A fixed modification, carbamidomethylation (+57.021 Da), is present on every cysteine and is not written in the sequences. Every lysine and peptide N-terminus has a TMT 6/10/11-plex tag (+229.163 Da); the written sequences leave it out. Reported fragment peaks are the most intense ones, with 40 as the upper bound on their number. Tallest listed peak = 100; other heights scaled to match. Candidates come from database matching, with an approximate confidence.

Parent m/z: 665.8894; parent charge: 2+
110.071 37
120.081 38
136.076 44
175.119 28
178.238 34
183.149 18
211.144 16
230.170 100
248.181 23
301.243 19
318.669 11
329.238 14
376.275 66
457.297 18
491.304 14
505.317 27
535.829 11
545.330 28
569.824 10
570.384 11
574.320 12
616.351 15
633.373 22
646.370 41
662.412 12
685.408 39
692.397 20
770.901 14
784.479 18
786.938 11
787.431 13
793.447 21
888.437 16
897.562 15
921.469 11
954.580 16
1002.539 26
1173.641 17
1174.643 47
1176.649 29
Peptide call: VQIDVLGAMR (prob. 99%)
PTMs: only the fixed ones
Molecular formula: C55[13C]4H104N15[15N]O16S
Monoisotopic mass: 1329.7641 Da
Share of listed intensity explained: 35%
Cleavages seen: 8 of 9
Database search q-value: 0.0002
Protein: Acyl-coenzyme A amino acid N-acyltransferase 2-like (MRPL50, A0ABI7WL16)
Position in protein: 305-314
Order taken from the database: A8-M9
Fragment ions:
mz,ion
230.170,cleaved tag
646.370,y6
685.408,b4
175.119,y1
1002.539,y9
301.243,a1
784.479,b5
457.297,b2
954.580,b7
897.562,b6
329.238,b1
570.384,b3

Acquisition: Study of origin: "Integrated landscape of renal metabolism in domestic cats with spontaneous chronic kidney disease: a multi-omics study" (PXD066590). Sample organism: Felis catus. Conditions of this sample: material: kidney medulla. Digestion protease: trypsin. The peptides were measured on Orbitrap Fusion Lumos.